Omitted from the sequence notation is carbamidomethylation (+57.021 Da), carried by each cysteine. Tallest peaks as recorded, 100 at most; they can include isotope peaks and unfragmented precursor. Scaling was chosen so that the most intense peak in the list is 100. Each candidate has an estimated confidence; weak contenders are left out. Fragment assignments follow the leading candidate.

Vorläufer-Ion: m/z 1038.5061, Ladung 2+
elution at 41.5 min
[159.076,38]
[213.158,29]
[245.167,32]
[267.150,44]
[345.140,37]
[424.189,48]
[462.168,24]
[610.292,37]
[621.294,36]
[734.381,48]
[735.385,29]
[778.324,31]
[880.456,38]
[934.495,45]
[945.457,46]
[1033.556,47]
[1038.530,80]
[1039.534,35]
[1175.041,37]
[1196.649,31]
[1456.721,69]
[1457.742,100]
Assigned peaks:
621.294 → y5
734.381 → y6 +I
934.495 → y8 +SL
1033.556 → y9 +V
1456.721 → y12 +PYY
159.076 → b2 +SA
345.140 → b4 +EG
424.189 → int. PYY
610.292 → int. PYYVS
735.385 → y6 M+1
Sequences that fit: {"SAEGSTSPYYVSLILDDMK": "90%"}
Elemental formula: C91H142N20O33S | Calculated mass: 2074.9769 Da | Precursor mass error: +10.0 ppm | Intensity explained: 45% | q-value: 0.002 | Peptide ends: one end was not made by the enzyme | Stretches of unproven order: S1-A2, E3-G4, S5-S7, P8-Y10, S12-L13, L15-K19

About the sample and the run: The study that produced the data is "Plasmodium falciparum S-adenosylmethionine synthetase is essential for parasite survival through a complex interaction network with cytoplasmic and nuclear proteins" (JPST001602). For digestion, trypsin was used. Fragmentation method: HCD.